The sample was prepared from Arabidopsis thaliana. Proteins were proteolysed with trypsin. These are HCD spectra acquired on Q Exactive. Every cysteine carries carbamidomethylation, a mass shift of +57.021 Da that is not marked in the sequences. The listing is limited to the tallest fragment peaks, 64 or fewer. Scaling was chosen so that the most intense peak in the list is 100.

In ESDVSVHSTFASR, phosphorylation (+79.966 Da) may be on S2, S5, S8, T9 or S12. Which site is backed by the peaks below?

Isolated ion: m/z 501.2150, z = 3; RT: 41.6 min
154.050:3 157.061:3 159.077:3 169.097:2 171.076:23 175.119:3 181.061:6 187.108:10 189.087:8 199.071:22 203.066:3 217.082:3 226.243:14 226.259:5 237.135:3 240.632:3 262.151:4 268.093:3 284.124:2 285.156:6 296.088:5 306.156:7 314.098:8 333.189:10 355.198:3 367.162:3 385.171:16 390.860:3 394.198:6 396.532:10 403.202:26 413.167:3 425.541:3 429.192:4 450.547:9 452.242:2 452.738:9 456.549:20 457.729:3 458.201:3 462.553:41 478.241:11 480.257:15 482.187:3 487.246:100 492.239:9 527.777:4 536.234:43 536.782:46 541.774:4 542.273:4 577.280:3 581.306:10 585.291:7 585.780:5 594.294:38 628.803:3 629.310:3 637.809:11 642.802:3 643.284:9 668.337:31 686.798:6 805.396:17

The modified residue is S5: ESDVS[+79.9663]VHSTFASR. The assignment to S5 agrees with b2 at 217.082 and y11 2+ at 643.284, while the assignment to S2 does not. The observation of y7 2+ at 403.202, y6 at 668.337 and y7 at 805.396 is consistent with S5 and inconsistent with S8. Supporting ion data: y7 2+ at 403.202, y6 at 668.337 and y7 at 805.396. Fit: S5, not T9.

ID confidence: 99%
Annotated peaks: internal-AS (159.077) | y1 (175.119) | a2 (189.087) | b2-H2O (199.071) | internal-SD (203.066) | b2 (217.082) | internal-VH (237.135) | y4 2+ (240.632) | y2 (262.151) | b3-H2O (314.098) | y3 (333.189) | y7-H2O 2+ (394.198) | y7 2+ (403.202) | b4-H2O (413.167) | y11 3+ (429.192) | y8 2+ (452.738) | y12 3+ (458.201) | y4 (480.257) | y9-H3PO4 2+ (487.246) | y9 2+ (536.234) | y10-H3PO4 2+ (536.782) | y5 (581.306) | y11-H3PO4 2+ (594.294) | y12-H3PO4 2+ (637.809) | y11 2+ (643.284) | y6 (668.337) | y12 2+ (686.798) | y7 (805.396)